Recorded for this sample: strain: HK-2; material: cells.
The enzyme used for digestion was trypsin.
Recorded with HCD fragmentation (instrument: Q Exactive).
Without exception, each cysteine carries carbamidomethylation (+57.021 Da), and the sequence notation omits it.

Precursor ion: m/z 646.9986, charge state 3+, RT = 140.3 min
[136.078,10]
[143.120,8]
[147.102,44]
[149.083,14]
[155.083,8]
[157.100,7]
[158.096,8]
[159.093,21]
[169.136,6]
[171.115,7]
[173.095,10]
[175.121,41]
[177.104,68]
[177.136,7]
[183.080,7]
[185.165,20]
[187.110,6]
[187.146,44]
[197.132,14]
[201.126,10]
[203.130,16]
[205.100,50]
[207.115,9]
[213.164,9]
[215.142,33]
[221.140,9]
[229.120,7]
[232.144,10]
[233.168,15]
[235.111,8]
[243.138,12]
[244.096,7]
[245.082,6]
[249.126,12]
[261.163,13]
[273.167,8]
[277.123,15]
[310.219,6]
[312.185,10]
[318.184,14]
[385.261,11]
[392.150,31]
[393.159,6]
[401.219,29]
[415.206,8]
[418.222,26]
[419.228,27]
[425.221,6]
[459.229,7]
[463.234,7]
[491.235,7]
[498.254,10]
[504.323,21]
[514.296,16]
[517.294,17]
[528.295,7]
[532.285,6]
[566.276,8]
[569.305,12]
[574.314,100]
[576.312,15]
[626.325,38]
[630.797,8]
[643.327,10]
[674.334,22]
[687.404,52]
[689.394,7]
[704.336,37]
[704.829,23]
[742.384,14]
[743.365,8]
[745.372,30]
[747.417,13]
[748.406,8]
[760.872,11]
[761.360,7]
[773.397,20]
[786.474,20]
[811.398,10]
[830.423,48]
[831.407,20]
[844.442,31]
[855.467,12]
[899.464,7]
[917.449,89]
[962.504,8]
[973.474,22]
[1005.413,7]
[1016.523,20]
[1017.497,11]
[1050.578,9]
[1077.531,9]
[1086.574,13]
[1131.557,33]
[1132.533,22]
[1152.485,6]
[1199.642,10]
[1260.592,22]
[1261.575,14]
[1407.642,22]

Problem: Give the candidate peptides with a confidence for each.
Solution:
- GFLTIFEDVSGFGAWHR, 0.99

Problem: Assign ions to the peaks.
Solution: 158.096 -> y1-NH3, 159.093 -> Imm-W, 175.121 -> y1, 177.104 -> a2, 205.100 -> b2, 312.185 -> y2, 318.184 -> b3, 392.150 -> internal-FED, 401.219 -> b4-H2O, 419.228 -> b4, 459.229 -> y8²⁺, 498.254 -> y3, 566.276 -> y10²⁺, 569.305 -> y4, 626.325 -> y5, 630.797 -> y11²⁺, 704.336 -> y12²⁺, 760.872 -> y13²⁺, 773.397 -> y6, 811.398 -> y14²⁺, 830.423 -> y7, 917.449 -> y8, 1016.523 -> y9, 1131.557 -> y10, 1260.592 -> y11, 1407.642 -> y12
Probable second peptide in the scan: GVNECDIESFVLGVWGR (3+), giving 157.100 -> b2, 232.144 -> y2, 418.222 -> y3, 517.294 -> y4, 574.314 -> y5, 687.404 -> y6, 786.474 -> y7